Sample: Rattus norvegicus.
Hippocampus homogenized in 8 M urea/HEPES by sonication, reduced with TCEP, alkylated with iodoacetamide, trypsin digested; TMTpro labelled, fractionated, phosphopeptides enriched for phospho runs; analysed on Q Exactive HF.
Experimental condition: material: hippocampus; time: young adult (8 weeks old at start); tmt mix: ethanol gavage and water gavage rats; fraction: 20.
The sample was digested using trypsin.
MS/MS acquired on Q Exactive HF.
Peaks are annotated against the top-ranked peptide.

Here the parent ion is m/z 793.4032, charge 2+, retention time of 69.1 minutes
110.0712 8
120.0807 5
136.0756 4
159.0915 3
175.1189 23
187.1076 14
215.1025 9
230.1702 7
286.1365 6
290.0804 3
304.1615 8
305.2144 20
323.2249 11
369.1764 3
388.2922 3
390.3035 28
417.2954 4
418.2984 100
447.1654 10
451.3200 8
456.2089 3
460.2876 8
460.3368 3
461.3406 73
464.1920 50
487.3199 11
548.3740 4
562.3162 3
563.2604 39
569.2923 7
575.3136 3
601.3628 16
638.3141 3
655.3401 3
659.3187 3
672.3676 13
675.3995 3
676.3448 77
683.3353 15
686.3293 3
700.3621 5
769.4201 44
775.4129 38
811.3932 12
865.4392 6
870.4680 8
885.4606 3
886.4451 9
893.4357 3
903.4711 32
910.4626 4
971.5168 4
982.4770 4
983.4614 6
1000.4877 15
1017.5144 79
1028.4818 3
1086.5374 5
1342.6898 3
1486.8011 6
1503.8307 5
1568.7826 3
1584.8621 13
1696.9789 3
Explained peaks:
175.1189 y1
304.1615 y2
464.1920 y3
563.2604 y4
676.3448 y5
775.4129 y6
903.4711 y7
1017.5144 y8
418.2984 b1
569.2923 b2
683.3353 b3
811.3932 b4
910.4626 b5
447.1654 y3-NH3
659.3187 y5-NH3
885.4606 y7-H2O
886.4451 y7-NH3
1000.4877 y8-NH3
893.4357 b5-NH3
390.3035 a1
655.3401 a3
290.0804 internal C[+57.0215]E
305.2144 tag ion
Rank 1: [+304.2071]-IC[+47.9847]NQVLVC[+57.0215]ER - high, 90%
Calculated monoisotopic mass: 1584.7925 Da
Error: -0.4 ppm
Cleavages seen: 9 of 9
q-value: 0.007
Neutral mass: 1584.792 Da
Residues the ladder does not order: none